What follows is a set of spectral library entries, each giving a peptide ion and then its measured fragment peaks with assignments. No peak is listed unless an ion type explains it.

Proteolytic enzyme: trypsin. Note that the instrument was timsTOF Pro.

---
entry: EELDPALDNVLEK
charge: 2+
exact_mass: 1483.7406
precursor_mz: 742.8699
mz: [354.168, 372.169, 397.207, 469.194, 487.200, 499.772, 500.276, 511.246, 584.339, 602.349, 610.314, 717.374, 733.854, 768.370, 830.469, 980.553, 981.523, 998.538, 1096.495, 1113.564, 1114.560, 1226.655]
intensity: [16, 9, 6, 6, 14, 49, 54, 9, 9, 6, 7, 7, 19, 6, 18, 6, 8, 100, 7, 7, 9, 8]
label: ["b3-H2O", "b3", "int LDPA", "b4-H2O", "b4", "y9^2", "y9^2 M+1", "int PALDN", "y5-H2O", "y5", "int PALDNV", "y6", "precursor-H2O^2", "b7", "y7", "y9-H2O", "y9-NH3", "y9", "b10", "y10", "y10 M+1", "y11"]
Probability correct: 99%

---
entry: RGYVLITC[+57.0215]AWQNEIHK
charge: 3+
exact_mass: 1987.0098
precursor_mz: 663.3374
mz: [351.722, 393.234, 402.237, 458.247, 476.259, 526.286, 561.346, 572.306, 589.337, 640.338, 657.665, 666.337, 674.428, 702.424, 750.369, 751.362, 768.387, 775.474, 785.457, 796.384, 803.467, 935.510, 954.466, 963.501, 1006.538, 1025.500, 1034.542]
intensity: [5, 8, 7, 6, 30, 6, 16, 7, 100, 15, 6, 6, 9, 62, 10, 27, 18, 13, 18, 5, 25, 11, 27, 12, 5, 23, 25]
label: ["b6^2", "b7-H2O^2", "b7^2", "b4-H2O", "b4", "y4", "a5", "b5-NH3", "b5", "y5", "precursor-NH3^3", "b11-NH3^2", "a6", "b6", "y6-H2O", "y6-NH3", "y6", "a7", "b7-H2O", "b13^2", "b7", "a8", "y7", "b8", "a9", "y8", "b9"]
Probability correct: 99%

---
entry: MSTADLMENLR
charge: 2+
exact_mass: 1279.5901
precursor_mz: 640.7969
mz: [302.112, 402.242, 531.284, 531.757, 645.295, 662.322, 750.308, 775.411, 890.430, 943.448, 961.471, 1062.510, 1149.542]
intensity: [17, 20, 41, 8, 8, 100, 8, 80, 62, 7, 56, 29, 30]
label: ["b3-H2O", "y3", "y4", "y9^2", "y5-NH3", "y5", "b7", "y6", "y7", "y8-H2O", "y8", "y9", "y10"]
Probability correct: 99%